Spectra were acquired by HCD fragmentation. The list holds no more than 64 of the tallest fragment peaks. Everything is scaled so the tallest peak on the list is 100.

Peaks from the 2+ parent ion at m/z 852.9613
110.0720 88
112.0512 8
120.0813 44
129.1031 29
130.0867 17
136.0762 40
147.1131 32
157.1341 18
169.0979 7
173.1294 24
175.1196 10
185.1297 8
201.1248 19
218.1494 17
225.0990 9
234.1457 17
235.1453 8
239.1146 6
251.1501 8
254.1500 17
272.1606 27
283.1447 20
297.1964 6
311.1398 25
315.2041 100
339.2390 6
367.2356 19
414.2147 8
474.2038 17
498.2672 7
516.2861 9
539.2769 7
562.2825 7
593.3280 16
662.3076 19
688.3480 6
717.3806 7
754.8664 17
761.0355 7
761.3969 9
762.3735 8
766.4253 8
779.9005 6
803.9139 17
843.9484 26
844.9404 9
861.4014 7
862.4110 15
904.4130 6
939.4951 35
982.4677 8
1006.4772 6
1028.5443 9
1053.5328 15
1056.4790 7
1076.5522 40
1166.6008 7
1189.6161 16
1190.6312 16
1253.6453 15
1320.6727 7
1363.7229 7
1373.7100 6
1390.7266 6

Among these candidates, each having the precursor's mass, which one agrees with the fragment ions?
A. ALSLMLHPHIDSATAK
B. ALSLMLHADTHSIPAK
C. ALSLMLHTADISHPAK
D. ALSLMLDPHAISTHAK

Select C (ALSLMLHTADISHPAK). Count of matched b and y ions: 12 for A, 15 for B, 17 for C and 10 for D.

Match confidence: very strong, 99%
Marked peaks: 147.11: y_1, 218.15: y_2, 315.20: y_3, 939.50: y_9, 1076.55: y_10, 1189.62: y_11, 1320.67: y_12, 717.38: y_13++, 185.13: b_2, 272.16: b_3, 516.29: b_5, 766.43: b_7, 1053.53: b_10, 1166.60: b_11, 1253.65: b_12, 1390.73: b_13, 779.90: b_15++, 129.10: y_1-H2O, 130.09: y_1-NH3, 201.12: y_2-NH3, 254.15: b_3-H2O, 367.24: b_4-H2O, 498.27: b_5-H2O, 157.13: a_2, 843.95: p-H2O++, 169.10: int PA, 225.10: int SH, 239.11: int HT, 251.15: int LH, 110.07: imm. H